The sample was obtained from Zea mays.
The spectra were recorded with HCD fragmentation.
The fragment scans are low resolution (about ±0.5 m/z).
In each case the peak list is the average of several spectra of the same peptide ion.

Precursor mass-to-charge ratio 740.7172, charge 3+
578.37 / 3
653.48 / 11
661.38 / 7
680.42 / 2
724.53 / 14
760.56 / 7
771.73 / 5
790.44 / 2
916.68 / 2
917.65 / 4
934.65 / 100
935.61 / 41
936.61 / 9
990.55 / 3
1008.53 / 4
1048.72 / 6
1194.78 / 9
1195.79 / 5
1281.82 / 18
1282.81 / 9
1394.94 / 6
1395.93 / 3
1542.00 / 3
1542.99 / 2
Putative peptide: M[Oxidation]TTDDVFLSFLPLAHILDR [90%]
Mods: oxidation on M1
Calculated monoisotopic mass: 2219.1296 Da
Intensity explained: 89%
Marked peaks: 653.48 = y5 | 724.53 = y6 | 934.65 = y8 | 1194.78 = y10 | 1281.82 = y11 | 1394.94 = y12 | 1542.00 = y13 | 771.73 = y13++ | 916.68 = y8-H2O | 917.65 = y8-NH3 | 661.38 = b6-H2O | 1008.53 = b9-H2O | 578.37 = b10-H2O++ | 935.61 = y8 isotope | 1195.79 = y10 isotope | 1282.81 = y11 isotope | 1395.93 = y12 isotope | 1542.99 = y13 isotope